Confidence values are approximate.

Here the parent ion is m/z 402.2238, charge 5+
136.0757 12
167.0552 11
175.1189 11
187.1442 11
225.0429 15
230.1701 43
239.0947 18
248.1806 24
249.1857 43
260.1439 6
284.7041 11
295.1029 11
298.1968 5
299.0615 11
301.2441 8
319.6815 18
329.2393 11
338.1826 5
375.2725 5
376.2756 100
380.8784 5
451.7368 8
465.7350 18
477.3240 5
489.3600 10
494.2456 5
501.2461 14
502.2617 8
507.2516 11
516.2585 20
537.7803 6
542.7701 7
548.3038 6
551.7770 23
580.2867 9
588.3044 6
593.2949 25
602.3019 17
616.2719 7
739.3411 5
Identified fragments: 376.2756 [y1 +K[+229.1629]] | 489.3600 [y2 +I] | 319.6815 [b3^2+ +[+229.1629]-HRD] | 465.7350 [b5^2+ +YE] | 516.2585 [b6^2+ +T] | 551.7770 [b7^2+ +A] | 602.3019 [b8^2+ +T] | 507.2516 [b6-H2O^2+] | 542.7701 [b7-H2O^2+] | 593.2949 [b8-H2O^2+] | 136.0757 [Imm-Y] | 230.1701 [tag ion]
What it could be: {"[+229.1629]-HRDYETATLSDIK[+229.1629]": "very strong"}
Precursor error: -0.6 ppm
Backbone bonds with an ion: 7 of 12
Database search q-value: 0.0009
Protein match: Alpha-actinin-4 (ACTN4, O43707)
Protein's organism: Homo sapiens
Neutral mass: 2006.083 Da

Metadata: Biological source: Homo sapiens. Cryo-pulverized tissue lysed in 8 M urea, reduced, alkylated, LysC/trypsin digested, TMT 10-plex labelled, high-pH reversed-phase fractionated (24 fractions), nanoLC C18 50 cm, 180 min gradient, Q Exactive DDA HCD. The sample: material: lung tissue; clinical group: never-smoker lung adenocarcinoma without EGFR or ALK alteration; extract: tryptic peptides, high-pH reversed-phase fraction, global proteome; fraction: 6. Digestion enzyme: trypsin. The instrument was Q Exactive, and the fragmentation method was HCD.